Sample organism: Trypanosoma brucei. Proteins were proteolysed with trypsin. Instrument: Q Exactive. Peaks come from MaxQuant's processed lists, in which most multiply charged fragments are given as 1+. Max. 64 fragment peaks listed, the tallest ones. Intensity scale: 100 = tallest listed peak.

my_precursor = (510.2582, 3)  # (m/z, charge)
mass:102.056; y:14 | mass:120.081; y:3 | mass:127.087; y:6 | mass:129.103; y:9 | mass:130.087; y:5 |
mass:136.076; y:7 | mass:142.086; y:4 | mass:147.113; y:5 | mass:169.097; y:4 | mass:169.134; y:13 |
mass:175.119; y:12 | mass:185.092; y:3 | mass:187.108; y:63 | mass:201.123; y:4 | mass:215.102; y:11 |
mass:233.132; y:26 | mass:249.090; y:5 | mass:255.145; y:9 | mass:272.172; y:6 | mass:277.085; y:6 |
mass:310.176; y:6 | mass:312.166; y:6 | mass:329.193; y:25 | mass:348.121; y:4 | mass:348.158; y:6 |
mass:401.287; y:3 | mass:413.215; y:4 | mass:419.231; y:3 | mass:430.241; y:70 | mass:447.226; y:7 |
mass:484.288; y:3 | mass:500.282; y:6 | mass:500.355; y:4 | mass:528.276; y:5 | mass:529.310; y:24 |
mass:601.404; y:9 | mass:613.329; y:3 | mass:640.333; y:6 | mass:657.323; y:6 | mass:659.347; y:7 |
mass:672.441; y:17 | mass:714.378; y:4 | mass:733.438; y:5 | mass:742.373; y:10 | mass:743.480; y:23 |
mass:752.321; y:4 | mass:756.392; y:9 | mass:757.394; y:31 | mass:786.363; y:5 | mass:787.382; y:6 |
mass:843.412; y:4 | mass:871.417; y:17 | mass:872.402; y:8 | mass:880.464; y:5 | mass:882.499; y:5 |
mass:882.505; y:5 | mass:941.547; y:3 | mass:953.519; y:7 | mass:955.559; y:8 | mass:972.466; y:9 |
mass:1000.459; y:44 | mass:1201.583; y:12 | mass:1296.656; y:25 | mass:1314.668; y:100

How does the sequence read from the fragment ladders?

The precursor is at m/z 510.2582, its charge is 3+, and its neutral mass is 1527.753 Da.

Start at 19.018 (water plus a proton) and follow the y series from the C-terminus:
y1 175.119: +156.101 = R
y2 272.172: +97.053 = P
y3 329.193: +57.021 = G
y4 430.241: +101.048 = T
y5 529.310: +99.069 = V
y? 1201.583: +672.273 = a gap (residues unknown)
y? 1314.668: +113.085 = L/I
Gap from the last y ion to MH+: 214.09 = possibly D + V (order not shown)

b ladder, read from the N-terminal end, beginning with a proton (1.007):
b2 215.102: +214.095 = possibly D + V (order not shown)
b4 484.288: +269.186 = possibly L/I + R (order not shown)
b5 613.329: +129.041 = E
b6 742.373: +129.044 = E
b7 871.417: +129.044 = E
b8 1000.459: +129.042 = E

Joining the ladders at b 484.288 and y 1201.583: 156.10 = R

From these steps alone: <214.095>LREEEEVTGPR. L = Leu or Ile.

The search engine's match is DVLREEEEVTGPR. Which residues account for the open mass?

The gap of 214.095 is DV, calculated 214.095.
The peptide's calculated mass is 1527.753 Da.

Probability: 99%
Marked peaks: 102.056: imm. E, 175.119: y1, 187.108: a2, 201.123: int VT, 215.102: b2, 255.145: y2-NH3, 272.172: y2, 310.176: b3-H2O, 312.166: y3-NH3, 329.193: y3, 413.215: y4-NH3, 430.241: y4, 484.288: b4, 528.276: int LREE, 529.310: y5, 613.329: b5, 714.378: a6, 742.373: b6, 871.417: b7, 972.466: a8, 1000.459: b8, 1201.583: y10, 1296.656: y11-H2O, 1314.668: y11